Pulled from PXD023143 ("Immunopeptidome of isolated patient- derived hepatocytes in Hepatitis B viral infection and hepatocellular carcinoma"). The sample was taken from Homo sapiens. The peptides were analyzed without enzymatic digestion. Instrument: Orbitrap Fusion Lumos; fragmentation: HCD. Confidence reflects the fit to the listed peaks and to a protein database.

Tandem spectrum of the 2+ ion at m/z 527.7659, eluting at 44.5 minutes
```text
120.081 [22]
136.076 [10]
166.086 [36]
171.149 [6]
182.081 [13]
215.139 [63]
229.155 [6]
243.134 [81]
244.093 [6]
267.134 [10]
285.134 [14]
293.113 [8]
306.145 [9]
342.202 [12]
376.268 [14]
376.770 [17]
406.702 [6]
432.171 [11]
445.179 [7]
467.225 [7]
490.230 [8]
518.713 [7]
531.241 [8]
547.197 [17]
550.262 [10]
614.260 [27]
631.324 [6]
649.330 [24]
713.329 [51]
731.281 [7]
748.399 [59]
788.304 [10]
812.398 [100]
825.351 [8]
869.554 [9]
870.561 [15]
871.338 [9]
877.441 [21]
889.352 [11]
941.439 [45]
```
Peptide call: IEVVM(ox)REY
How sure: very strong
Other candidates: none found
Modified residues: oxidation on M5 | Formula: C46H75N11O15S | Monoisotopic mass: 1053.5165 Da | Mass error: +0.7 ppm | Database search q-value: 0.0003 | Protein: Carbohydrate-responsive element-binding protein (MLXIPL, Q9NP71) | Protein positions: 174-181 | Taxon: Homo sapiens | Precursor neutral mass: 1053.517 Da
Labelled peaks:
- y1 +Y, 182.081
- y3 +RE, 467.225
- y4 +M(ox), 614.260
- y5 +V, 713.329
- y6 +V, 812.398
- y6(2+), 406.702
- y7 +E, 941.439
- b2 +IE, 243.134
- b3 +V, 342.202
- y2-H2O, 293.113
- y4-CH4SO, 550.262
- y5-CH4SO, 649.330
- y6-CH4SO, 748.399
- y7-CH4SO, 877.441
- a2, 215.139
- imm Y, 136.076